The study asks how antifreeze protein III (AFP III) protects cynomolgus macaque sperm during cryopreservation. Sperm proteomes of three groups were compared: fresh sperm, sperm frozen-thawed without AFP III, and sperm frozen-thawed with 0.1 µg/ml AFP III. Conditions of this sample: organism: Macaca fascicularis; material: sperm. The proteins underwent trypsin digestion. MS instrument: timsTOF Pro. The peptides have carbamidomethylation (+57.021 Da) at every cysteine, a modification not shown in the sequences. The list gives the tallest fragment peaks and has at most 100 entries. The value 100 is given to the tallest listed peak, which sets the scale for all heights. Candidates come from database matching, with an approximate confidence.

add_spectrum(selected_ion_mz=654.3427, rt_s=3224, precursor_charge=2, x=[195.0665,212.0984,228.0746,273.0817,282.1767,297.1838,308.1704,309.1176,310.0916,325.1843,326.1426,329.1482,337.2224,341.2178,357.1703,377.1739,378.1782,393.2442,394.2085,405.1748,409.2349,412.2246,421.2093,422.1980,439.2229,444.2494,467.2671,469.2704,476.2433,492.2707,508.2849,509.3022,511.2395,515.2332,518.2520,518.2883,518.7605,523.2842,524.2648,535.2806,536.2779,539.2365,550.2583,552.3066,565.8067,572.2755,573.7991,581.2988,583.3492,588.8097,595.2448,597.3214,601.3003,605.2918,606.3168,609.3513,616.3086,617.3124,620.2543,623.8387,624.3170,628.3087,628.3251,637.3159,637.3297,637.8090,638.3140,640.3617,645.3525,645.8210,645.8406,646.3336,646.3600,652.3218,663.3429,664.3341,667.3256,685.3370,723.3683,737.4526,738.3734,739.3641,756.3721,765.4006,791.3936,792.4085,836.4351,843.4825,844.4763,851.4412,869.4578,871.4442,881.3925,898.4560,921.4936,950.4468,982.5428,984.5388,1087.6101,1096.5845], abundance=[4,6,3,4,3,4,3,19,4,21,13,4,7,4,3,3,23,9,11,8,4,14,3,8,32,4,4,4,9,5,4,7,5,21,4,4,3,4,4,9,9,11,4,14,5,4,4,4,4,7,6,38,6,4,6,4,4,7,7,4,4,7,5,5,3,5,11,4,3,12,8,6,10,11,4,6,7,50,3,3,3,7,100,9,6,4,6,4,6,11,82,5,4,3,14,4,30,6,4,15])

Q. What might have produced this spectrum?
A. NPNLLAGIHCAK
Estimated probability: 0.99
Other candidates: nothing close

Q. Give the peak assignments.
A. y(7) = 756.37; y(8) = 869.46; y(6) = 685.34; y(11)(2+) = 597.32; b(4) = 439.22; y(9) = 982.54; y(3) = 378.18; y(4) = 515.23; int(PNL) = 325.18; b(3)-17 = 309.12; y(10) = 1096.58; b(5) = 552.31; b(3) = 326.14; precursor-17(2+) = 645.82; b(5)-17 = 535.28; b(4)-17 = 422.20; int(PNLLA) = 509.30; y(11)-17(2+) = 588.81; b(2) = 212.10; b(6)-17 = 606.32; y(5) = 628.33; b(11)(2+) = 581.30; int(NLL) = 341.22; b(11)-18(2+) = 572.28; b(7)-17 = 663.34; int(GIH) = 308.17; b(4)-18 = 421.21

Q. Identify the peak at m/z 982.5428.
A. The signal at m/z 982.5428 corresponds to y(9), namely the last 9 residues (LLAGIHCAK), charge 1+.

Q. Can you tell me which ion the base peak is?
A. The ion at m/z 756.3721 is y(7), corresponding to the last 7 residues (AGIHCAK), charge 1+.

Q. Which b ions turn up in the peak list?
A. b2, b3, b4, b5 and b11.